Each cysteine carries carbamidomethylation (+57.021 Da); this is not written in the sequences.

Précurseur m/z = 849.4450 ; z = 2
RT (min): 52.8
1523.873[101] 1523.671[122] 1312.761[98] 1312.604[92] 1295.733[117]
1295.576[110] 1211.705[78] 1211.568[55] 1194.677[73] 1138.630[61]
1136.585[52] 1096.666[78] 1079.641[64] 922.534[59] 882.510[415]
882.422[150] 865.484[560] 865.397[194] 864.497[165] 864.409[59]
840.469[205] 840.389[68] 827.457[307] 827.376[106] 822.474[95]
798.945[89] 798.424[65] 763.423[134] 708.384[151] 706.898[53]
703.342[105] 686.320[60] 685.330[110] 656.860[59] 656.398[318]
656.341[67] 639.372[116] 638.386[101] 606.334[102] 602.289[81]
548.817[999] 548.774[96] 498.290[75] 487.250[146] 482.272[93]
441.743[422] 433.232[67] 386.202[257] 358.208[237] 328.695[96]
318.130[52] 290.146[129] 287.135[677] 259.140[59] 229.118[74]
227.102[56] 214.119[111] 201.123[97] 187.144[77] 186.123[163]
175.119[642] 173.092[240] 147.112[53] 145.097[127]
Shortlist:
1. TANVTDTIPEPLRDR (prob. 99%)
Chemical formula: C71H120N22O26
Monoisotopic mass: 1696.8744 Da
Matched intensity: 36%
Bonds covered: 8 of 14
Source protein: Lon protease homolog, mitochondrial (LONP1, P36776)
Observed mass: 1696.875 Da
Stretches of unproven order: T1-A2, D6-T7, P9-R13
Assigned peaks:
287.135,b3
175.119,y1
441.743,y7^2
386.202,b4
173.092,b2
358.208,a4
186.123,int. NV-CO
487.250,b5
290.146,y2
145.097,a2
214.119,int. NV
201.123,int. VT
482.272,int. PLRD
498.290,y8^2
433.232,y7-NH3^2
259.140,a3
227.102,int. PE
318.130,int. TDT

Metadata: Derived from Homo sapiens. Precursors were fragmented using HCD.